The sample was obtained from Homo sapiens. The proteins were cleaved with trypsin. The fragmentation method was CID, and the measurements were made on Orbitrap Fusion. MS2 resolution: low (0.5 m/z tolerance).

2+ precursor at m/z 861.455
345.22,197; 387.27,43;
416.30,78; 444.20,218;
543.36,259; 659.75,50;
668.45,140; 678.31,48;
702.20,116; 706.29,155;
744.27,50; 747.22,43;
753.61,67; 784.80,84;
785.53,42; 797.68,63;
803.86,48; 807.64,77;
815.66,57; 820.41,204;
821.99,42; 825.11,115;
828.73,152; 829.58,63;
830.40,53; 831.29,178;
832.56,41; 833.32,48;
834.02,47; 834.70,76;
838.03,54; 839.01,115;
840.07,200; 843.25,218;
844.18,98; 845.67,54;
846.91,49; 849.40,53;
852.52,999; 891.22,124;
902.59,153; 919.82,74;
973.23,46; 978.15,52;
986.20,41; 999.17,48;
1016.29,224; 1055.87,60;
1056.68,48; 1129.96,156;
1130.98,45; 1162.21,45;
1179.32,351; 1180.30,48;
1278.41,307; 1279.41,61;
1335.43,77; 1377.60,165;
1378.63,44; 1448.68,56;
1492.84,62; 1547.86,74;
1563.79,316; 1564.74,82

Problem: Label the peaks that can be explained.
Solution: 387.27 [y3 +LVR]; 744.27 [y6 +NNE]; 831.29 [y7 +S]; 902.59 [y8 +A]; 1016.29 [y9 +N]; 1179.32 [y10 +Y]; 1278.41 [y11 +V]; 1377.60 [y12 +V]; 345.22 [b1 +[+229.1629]-D]; 444.20 [b2 +V]; 543.36 [b3 +V]; 706.29 [b4 +Y]; 820.41 [b5 +N]; 891.22 [b6 +A]; 1335.43 [b10]; 1448.68 [b11 +L]; 1547.86 [b12 +V]; 678.31 [a4]; 852.52 [precursor-H2O++]; 1180.30 [y10 M+1]; 1279.41 [y11 M+1]; 1378.63 [y12 M+1]

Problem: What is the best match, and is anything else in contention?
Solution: {"[+229.1629]-DVVYNASNNELVR": "99%"}